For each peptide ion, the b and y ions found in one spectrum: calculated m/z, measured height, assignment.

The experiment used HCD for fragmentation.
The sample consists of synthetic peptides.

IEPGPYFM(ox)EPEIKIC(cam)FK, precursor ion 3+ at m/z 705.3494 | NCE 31
147.113:0.08 [y1] / 243.134:0.49 [b2] / 294.181:0.08 [y2] / 348.199:0.02 [y5^2] /
404.741:0.08 [y6^2] / 454.212:0.22 [y3] / 517.789:0.32 [y8^2] / 567.296:0.22 [y4] /
655.828:0.12 [y10^2] / 695.391:0.14 [y5] / 729.362:0.25 [y11^2] / 808.475:0.12 [y6] /
810.894:0.19 [y12^2] / 859.420:0.47 [y13^2] / 887.931:0.51 [y14^2] / 936.457:1.00 [y15^2] /
1034.570:0.32 [y8] / 1163.613:0.08 [y9] / 1177.523:0.05 [b10] / 1310.648:0.03 [y10]

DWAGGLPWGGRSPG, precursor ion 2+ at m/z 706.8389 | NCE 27
173.092:0.07 [y2] / 260.124:0.02 [y3] / 302.114:0.15 [b2] / 373.151:0.04 [b3] /
407.204:0.12 [y8^2] / 430.172:0.02 [b4] / 473.247:0.02 [y5] / 487.194:0.11 [b5] /
530.268:0.11 [y6] / 556.286:0.03 [y12^2] / 600.278:0.16 [b6] / 716.347:0.04 [y7] /
813.400:1.00 [y8] / 926.484:0.04 [y9] / 983.506:0.05 [y10] / 1040.527:0.17 [y11] /
1111.564:0.14 [y12] / 1153.554:0.02 [b11] / 1240.586:0.02 [b12]

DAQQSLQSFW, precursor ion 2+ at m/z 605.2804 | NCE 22
187.071:0.04 [b2] / 205.097:1.00 [y1] / 315.130:0.09 [b3] / 352.166:0.22 [y2] /
439.198:0.15 [y3] / 443.188:0.13 [b4] / 530.221:0.13 [b5] / 567.256:0.20 [y4] /
643.305:0.16 [b6] / 680.340:0.07 [y5] / 767.372:0.07 [y6] / 771.363:0.20 [b7] /
858.395:0.17 [b8] / 895.431:0.06 [y7] / 1005.464:0.23 [b9]

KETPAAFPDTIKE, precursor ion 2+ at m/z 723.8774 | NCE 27
148.060:0.09 [y1] / 258.145:0.21 [b2] / 276.155:1.00 [y2] / 359.193:0.61 [b3] /
389.239:0.09 [y3] / 490.287:0.21 [y4] / 527.282:0.07 [b5] / 529.761:0.07 [b10^2] /
544.785:0.14 [y10^2] / 586.303:0.04 [b11^2] / 595.309:0.19 [y11^2] / 598.320:0.21 [b6] /
605.314:0.02 [y5] / 702.367:0.70 [y6] / 745.388:0.46 [b7] / 849.435:0.23 [y7] /
920.472:0.11 [y8] / 957.468:0.12 [b9] / 991.509:0.07 [y9] / 1058.515:0.18 [b10] /
1088.562:0.58 [y10] / 1171.599:0.44 [b11] / 1189.610:0.21 [y11] / 1318.652:0.05 [y12]

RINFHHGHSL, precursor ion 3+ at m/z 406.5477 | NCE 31
110.071:1.00 [immonium H] / 132.102:0.14 [y1] / 219.134:0.15 [y2] / 270.192:0.04 [b2] /
275.640:0.04 [y5^2] / 356.193:0.07 [y3] / 384.235:0.18 [b3] / 403.214:0.12 [b6^2] /
413.214:0.05 [y4] / 431.725:0.15 [b7^2] / 500.255:0.05 [b8^2] / 531.304:0.28 [b4] /
543.771:0.06 [b9^2] / 550.273:0.08 [y5] / 668.363:0.41 [b5] / 805.422:0.09 [b6] /
862.443:0.13 [b7]

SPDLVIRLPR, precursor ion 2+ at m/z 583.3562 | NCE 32
175.119:0.13 [y1] / 185.092:0.06 [b2] / 272.172:0.09 [y2] / 300.119:0.20 [b3] /
377.258:0.02 [y6^2] / 385.256:0.07 [y3] / 391.232:0.02 [b7^2] / 413.203:0.12 [b4] /
433.800:1.00 [y7^2] / 491.314:0.19 [y8^2] / 496.300:0.01 [b9^2] / 512.271:0.09 [b5] /
539.840:0.11 [y9^2] / 541.357:0.02 [y4] / 625.356:0.02 [b6] / 654.441:0.04 [y5] /
753.509:0.03 [y6] / 781.457:0.06 [b7] / 894.541:0.05 [b8] / 981.620:0.02 [y8] /
991.594:0.03 [b9]

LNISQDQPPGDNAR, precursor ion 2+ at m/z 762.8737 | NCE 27
175.119:0.02 [y1] / 228.134:0.39 [b2] / 246.156:0.01 [y2] / 341.218:0.10 [b3] /
360.199:0.05 [y3] / 363.680:0.01 [y7^2] / 428.250:0.05 [b4] / 475.226:0.01 [y4] /
532.247:0.03 [y5] / 556.309:0.03 [b5] / 592.768:0.02 [y11^2] / 629.300:0.15 [y6] /
649.310:0.04 [y12^2] / 671.336:0.06 [b6] / 726.353:1.00 [y7] / 799.394:0.12 [b7] /
854.411:0.14 [y8] / 896.447:0.01 [b8] / 969.438:0.15 [y9] / 1097.497:0.08 [y10] /
1184.529:0.20 [y11] / 1297.613:0.03 [y12]

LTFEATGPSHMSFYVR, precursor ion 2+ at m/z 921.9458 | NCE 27
175.119:0.21 [y1] / 215.139:0.18 [b2] / 491.250:0.20 [b4] / 590.782:0.21 [y10^2] /
641.306:0.61 [y11^2] / 671.351:0.29 [y5] / 676.824:0.33 [y12^2] / 741.346:0.27 [y13^2] /
802.392:0.29 [y6] / 814.880:0.74 [y14^2] / 865.404:0.26 [y15^2] / 939.451:0.17 [y7] /
1123.535:0.83 [y9] / 1180.557:1.00 [y10] / 1281.604:0.87 [y11] / 1352.642:0.60 [y12] /
1481.684:0.29 [y13]

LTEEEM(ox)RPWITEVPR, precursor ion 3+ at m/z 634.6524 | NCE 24
215.139:0.27 [b2] / 272.172:0.02 [y2] / 301.169:0.03 [y5^2] / 344.182:0.02 [b3] /
371.240:0.05 [y3] / 453.205:0.02 [b7^2] / 473.224:0.03 [b4] / 499.277:0.02 [y8^2] /
500.283:0.04 [y4] / 577.327:0.06 [y9^2] / 594.771:0.05 [b9^2] / 601.330:0.19 [y5] /
650.845:0.12 [y10^2] / 701.837:0.01 [b11^2] / 714.414:0.04 [y6] / 715.366:0.18 [y11^2] /
779.888:0.36 [y12^2] / 844.409:1.00 [y13^2] / 894.933:0.41 [y14^2] / 905.403:0.01 [b7] /
997.547:0.02 [y8] / 1188.535:0.01 [b9]